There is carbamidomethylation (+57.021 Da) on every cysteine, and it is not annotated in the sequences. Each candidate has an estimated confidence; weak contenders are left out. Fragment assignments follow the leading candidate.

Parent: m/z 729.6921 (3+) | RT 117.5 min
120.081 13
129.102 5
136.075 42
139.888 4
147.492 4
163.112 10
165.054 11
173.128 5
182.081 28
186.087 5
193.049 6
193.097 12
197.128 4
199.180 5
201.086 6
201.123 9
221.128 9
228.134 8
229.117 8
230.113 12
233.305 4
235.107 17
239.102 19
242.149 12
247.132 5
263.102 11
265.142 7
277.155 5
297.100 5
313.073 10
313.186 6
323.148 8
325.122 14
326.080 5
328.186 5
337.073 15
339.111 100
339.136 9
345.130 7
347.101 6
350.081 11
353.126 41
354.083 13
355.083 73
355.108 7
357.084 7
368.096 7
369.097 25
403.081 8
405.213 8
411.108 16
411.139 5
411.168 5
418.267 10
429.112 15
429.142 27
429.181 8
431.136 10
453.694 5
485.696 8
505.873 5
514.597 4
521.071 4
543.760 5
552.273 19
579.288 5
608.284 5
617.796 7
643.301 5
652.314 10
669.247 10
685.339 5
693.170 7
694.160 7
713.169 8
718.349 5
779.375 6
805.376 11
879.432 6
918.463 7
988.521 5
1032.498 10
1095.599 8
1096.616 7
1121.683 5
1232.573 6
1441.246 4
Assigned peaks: 182.081 = y1 | 239.102 = y2 | 643.301 = y5 | 197.128 = b2 | 718.349 = b7 | 805.376 = b8 | 918.463 = b9 | 1032.498 = b10 | 1232.573 = b12 | 136.075 = imm. Y
Top hit: VPSM(ox)VSTSLNAEALQYLQGY (confidence 90%)
Mods: oxidation on M4
Elemental formula: C96H151N23O33S
Calculated mass: 2186.0565 Da
Precursor mass error: -0.9 ppm
Share of listed intensity explained: 14%
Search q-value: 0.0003
Protein match: Exportin-2 (CSE1L, P55060)
Observed mass: 2186.054 Da

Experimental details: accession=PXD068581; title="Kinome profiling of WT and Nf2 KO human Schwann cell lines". Source organism: Homo sapiens. The sample: strain: hTERT ipn02.3 2lambda Schwann cell line; material: cultured Schwann cells; genotype: NF2 knockout; clone: NF2 knockout clone 3; medium: DMEM with 10% fetal bovine serum; extract: multiplexed kinase inhibitor bead (MIB) enrichment. enzyme=trypsin. The mass spectrometer used was Q Exactive HF, with HCD as the fragmentation method.